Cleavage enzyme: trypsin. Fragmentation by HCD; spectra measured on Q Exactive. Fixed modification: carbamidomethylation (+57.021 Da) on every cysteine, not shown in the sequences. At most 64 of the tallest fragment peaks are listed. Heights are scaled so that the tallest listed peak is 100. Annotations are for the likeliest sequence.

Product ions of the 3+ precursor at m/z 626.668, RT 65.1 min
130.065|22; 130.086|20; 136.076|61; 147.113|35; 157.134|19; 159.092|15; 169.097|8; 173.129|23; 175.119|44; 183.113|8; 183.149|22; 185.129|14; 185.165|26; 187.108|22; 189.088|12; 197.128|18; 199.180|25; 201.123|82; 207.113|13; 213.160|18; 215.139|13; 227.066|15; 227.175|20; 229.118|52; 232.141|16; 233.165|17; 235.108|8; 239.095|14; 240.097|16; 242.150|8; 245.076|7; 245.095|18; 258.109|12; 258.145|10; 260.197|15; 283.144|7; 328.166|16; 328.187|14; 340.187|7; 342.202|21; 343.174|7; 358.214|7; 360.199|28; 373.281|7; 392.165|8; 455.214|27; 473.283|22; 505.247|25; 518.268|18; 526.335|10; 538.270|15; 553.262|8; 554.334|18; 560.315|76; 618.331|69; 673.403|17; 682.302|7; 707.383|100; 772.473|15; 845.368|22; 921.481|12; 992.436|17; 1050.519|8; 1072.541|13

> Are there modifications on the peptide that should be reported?
Yes, modified as follows: oxidation on M1.

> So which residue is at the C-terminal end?
Arginine, i.e. R.

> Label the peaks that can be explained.
175.12 = y1 +R; 232.14 = y2 +G; 360.20 = y3 +Q; 473.28 = y4 +I; 560.32 = y5 +S; 707.38 = y6 +F; 921.48 = y8 +DV; 1050.52 = y9 +E; 245.10 = b2 +M[+15.9949]P; 392.17 = b3 +F; 505.25 = b4 +L; 618.33 = b5 +L; 1072.54 = b9; 343.17 = y3-NH3; 328.17 = b3-CH4SO; 554.33 = b5-CH4SO; 340.19 = int(PIE); 358.21 = int(PFL); 455.21 = int(PIED)

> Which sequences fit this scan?
M[+15.9949]PFLLPIEDVFSIQGR (confidence 0.98)

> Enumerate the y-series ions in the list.
y1, y2, y3, y4, y5, y6, y8 and y9.

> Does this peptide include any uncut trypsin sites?
Count: 0.

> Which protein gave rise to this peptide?
Elongation factor Tu (tuf, B6ENS0), residues 209 to 224.